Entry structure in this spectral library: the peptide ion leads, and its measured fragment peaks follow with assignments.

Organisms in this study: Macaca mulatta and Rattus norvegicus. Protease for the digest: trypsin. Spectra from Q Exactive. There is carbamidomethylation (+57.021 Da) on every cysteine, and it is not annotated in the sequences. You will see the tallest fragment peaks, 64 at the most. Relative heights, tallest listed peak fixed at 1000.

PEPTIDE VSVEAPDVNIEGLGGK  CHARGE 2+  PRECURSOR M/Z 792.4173
110.071  25
120.081  98
129.102  117 "y1-H2O"
130.086  53 "y1-NH3"
141.102  37
147.112  98 "y1"
155.081  40
159.112  216 "a2"
169.097  59 "b2-H2O"
173.092  36 "int(EA-CO)"
183.076  98 "int(EA-H2O)"
183.112  28
187.107  299 "b2"
200.139  45 "int(NI-CO)"
201.086  134 "int(EA)"
201.125  67
213.086  52 "int(PD)"
226.155  29
228.134  47 "int(NI)"
229.117  179 "int(VE)"
241.153  27
244.165  184
258.143  28
261.154  113 "y3"
268.164  285 "b3-H2O"
286.176  27 "b3"
297.118  149
298.139  87 "int(EAP)"
300.154  111 "int(VEA)"
312.155  37 "int(PDV)"
315.128  203
316.150  212 "int(SVE)"
351.165  33
369.175  174
382.208  47
387.185  244 "int(SVEA)"
410.203  31
414.271  43
415.217  46 "b4"
426.197  104 "int(PDVN)"
431.257  196 "y5"
468.241  30 "b5-H2O"
486.258  40 "b5"
539.281  37 "int(PDVNI)"
549.792  156 "y11(2+)"
560.300  239 "y6"
610.284  45
668.319  52 "int(PDVNIE)"
673.384  122 "y7"
729.406  30
787.432  167 "y8"
844.439  122
886.501  112 "y9"
957.524  39
1001.522  104 "y10"
1028.553  184
1080.566  35 "y11-H2O"
1082.559  37
1098.574  1000 "y11"
1139.609  48
1156.627  56
1169.615  253 "y12"
1280.662  34 "y13-H2O"
1298.650  117 "y13"
Confidence in the match: 99%

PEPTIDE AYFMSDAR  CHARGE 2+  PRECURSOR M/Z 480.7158
70.066  112
72.081  449
74.061  27
84.045  87
84.081  90
86.097  300
101.071  56
102.055  26
110.071  56
113.071  23
120.081  391 "Imm-F"
129.066  28
129.102  146
130.086  51
131.081  25
134.993  31
136.075  1000 "Imm-Y"
137.008  25
147.112  118
149.036  35
158.092  30 "y1-NH3"
159.076  25
171.149  102
173.129  39
175.119  158 "y1"
183.113  40
186.087  23
199.143  36
201.123  88
203.118  53
207.112  527 "a2"
218.149  22
222.064  33
228.133  35
235.107  177 "b2"
246.156  351 "y2"
250.058  32
251.121  84
262.150  28
281.113  43
283.143  163 "int(YF-CO)"
311.137  30 "int(YF)"
321.155  103
331.232  28
382.175  26 "b3"
390.210  35
403.040  25
448.214  167 "y4"
462.247  24
463.226  37
473.306  22
503.293  53
519.315  25
520.317  39
579.255  253 "y5"
584.338  23
631.345  24
648.351  43
649.359  82
724.409  40
726.322  391 "y6"
731.407  47
740.315  37
796.425  66
Confidence in the match: 99%

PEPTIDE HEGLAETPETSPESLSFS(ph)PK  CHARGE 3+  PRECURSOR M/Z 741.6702
153.065  163
171.076  263
173.128  192 "int(SL-CO)"
175.118  143
185.092  107 "int(SP)"
199.107  399 "int(TP)"
201.123  118 "int(SL)"
226.154  98 "y2-H2O"
227.102  579 "int(PE)"
244.165  268 "y2"
267.108  286 "b2"
272.170  108
296.124  100
310.138  408 "int(ETP-H2O)"
328.148  169 "int(ETP)"
360.667  106 "b7-H2O(2+)"
397.171  98
411.164  106 "y3"
437.212  230 "b4"
466.155  134
484.165  112
487.252  218 "y9-H3PO4(2+)"
508.252  213 "b5"
536.240  250 "y9(2+)"
541.185  101
547.290  155 "y5-H3PO4"
557.335  104
597.274  106
614.299  670
615.295  171
637.291  441 "b6"
645.261  203 "y5"
676.415  419
685.327  107
694.330  185
710.346  178 "a7"
711.339  113
712.326  123
720.329  618 "b7-H2O"
728.340  462
730.345  108
738.339  1000 "b7"
747.405  262 "y7-H3PO4"
748.395  107
774.383  268
839.369  182
845.378  283 "y7"
856.398  625
876.437  121 "y8-H3PO4"
955.474  309
956.459  121
964.429  274 "b9"
973.499  628 "y9-H3PO4"
991.482  151
1047.473  122 "b10-H2O"
1061.528  100
1071.470  721 "y9"
1102.533  148
1134.499  135 "b11-H2O"
1152.515  136 "b11"
1158.508  156 "y10"
1161.576  136 "y11-H3PO4"
1216.581  179
1259.553  194 "y11"
Confidence in the match: 95%